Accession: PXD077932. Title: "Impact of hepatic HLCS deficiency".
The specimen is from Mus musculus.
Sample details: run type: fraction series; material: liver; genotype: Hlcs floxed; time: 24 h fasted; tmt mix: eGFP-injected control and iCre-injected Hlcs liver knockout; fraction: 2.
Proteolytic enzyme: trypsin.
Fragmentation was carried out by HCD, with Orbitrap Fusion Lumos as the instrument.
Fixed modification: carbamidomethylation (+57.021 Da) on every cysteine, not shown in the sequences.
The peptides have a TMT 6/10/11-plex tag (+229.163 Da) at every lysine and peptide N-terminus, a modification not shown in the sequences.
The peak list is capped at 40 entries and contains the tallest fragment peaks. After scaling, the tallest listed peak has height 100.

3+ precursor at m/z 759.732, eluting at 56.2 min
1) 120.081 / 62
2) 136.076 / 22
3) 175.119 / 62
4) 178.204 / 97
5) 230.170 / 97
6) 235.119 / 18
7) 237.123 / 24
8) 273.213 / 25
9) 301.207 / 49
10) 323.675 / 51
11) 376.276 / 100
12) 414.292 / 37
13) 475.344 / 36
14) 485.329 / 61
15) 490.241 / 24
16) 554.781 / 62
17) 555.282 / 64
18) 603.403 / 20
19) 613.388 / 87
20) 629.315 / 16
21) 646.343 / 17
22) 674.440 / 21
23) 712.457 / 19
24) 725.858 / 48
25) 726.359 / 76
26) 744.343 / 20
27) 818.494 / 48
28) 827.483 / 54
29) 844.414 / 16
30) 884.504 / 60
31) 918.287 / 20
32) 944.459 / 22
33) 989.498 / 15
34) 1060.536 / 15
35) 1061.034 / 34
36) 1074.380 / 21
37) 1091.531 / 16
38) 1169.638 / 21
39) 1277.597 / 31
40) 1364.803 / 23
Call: ALAQVDGVADFTVDRWER
P(correct): 0.99
Close rivals: none close
Modified residues: only the fixed ones | Intensity explained: 67% | Bond coverage: 11 of 17 | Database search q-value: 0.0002 | From protein: Oxygen-dependent coproporphyrinogen-III oxidase, mitochondrial (Cpox, P36552) | Location: 155-172 | Observed mass: 2276.174 Da | Residues the ladder does not order: V8-D10, F11-D14, W16-E17
Ions assigned:
1) 120.081 / 62 = Imm-F
2) 136.076 / 22 = ?
3) 175.119 / 62 = y1
4) 178.204 / 97 = ?
5) 230.170 / 97 = intact tag
6) 235.119 / 18 = ?
7) 237.123 / 24 = ?
8) 273.213 / 25 = a1
9) 301.207 / 49 = b1
10) 323.675 / 51 = y4 2+
11) 376.276 / 100 = ?
12) 414.292 / 37 = b2
13) 475.344 / 36 = ?
14) 485.329 / 61 = b3
15) 490.241 / 24 = y3
16) 554.781 / 62 = y8 2+
17) 555.282 / 64 = y8 2+ isotope
18) 603.403 / 20 = ?
19) 613.388 / 87 = b4
20) 629.315 / 16 = y4-NH3
21) 646.343 / 17 = y4
22) 674.440 / 21 = ?
23) 712.457 / 19 = b5
24) 725.858 / 48 = y12 2+
25) 726.359 / 76 = y12 2+ isotope
26) 744.343 / 20 = y5-NH3
27) 818.494 / 48 = ?
28) 827.483 / 54 = b6
29) 844.414 / 16 = ?
30) 884.504 / 60 = b7
31) 918.287 / 20 = ?
32) 944.459 / 22 = y7-NH3
33) 989.498 / 15 = ?
34) 1060.536 / 15 = ?
35) 1061.034 / 34 = ?
36) 1074.380 / 21 = ?
37) 1091.531 / 16 = y8-NH3
38) 1169.638 / 21 = b10
39) 1277.597 / 31 = y10-NH3
40) 1364.803 / 23 = ?